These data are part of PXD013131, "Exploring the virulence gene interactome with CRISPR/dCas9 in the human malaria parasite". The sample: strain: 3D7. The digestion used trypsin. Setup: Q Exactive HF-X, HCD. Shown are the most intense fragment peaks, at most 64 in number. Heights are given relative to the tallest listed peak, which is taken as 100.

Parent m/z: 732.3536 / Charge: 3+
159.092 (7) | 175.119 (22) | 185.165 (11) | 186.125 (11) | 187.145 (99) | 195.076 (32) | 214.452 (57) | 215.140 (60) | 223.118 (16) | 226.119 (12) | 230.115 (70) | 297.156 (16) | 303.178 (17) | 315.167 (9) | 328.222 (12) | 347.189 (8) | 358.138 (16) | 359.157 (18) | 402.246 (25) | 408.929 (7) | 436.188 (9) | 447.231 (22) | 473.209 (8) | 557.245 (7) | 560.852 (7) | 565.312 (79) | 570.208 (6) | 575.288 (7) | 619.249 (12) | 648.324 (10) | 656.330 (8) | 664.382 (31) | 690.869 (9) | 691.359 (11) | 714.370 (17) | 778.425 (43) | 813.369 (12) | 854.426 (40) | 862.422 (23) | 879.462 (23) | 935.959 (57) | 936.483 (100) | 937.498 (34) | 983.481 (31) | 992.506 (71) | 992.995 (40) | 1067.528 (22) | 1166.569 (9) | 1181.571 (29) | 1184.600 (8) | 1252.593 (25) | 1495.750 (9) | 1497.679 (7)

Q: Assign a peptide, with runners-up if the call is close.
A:
1) TQENNIDKANMGTNVYVQR - 99%

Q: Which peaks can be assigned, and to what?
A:
175.119: y1
303.178: y2
402.246: y3
565.312: y4
664.382: y5
778.425: y6
879.462: y7
936.483: y8
1067.528: y9
1181.571: y10
1252.593: y11
690.869: y12^2
1495.750: y13
983.481: y17^2
230.115: b2
359.157: b3
570.208: b5-17
315.167: int. DKA
358.138: int. ENN

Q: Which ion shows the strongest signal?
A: m/z 936.483 corresponds to y8, i.e. the last 8 residues (GTNVYVQR), charge 1+.

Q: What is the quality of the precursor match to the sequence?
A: The error is -2.1 ppm, given a calculated m/z of 732.3552.

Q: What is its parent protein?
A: Photosensitized INA-labeled protein PHIL1 (PF3D7_0109000, Q8I253), residues 66 to 84.

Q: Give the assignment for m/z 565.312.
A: It is y4 at m/z 565.312: the last 4 residues (YVQR), charge 1+.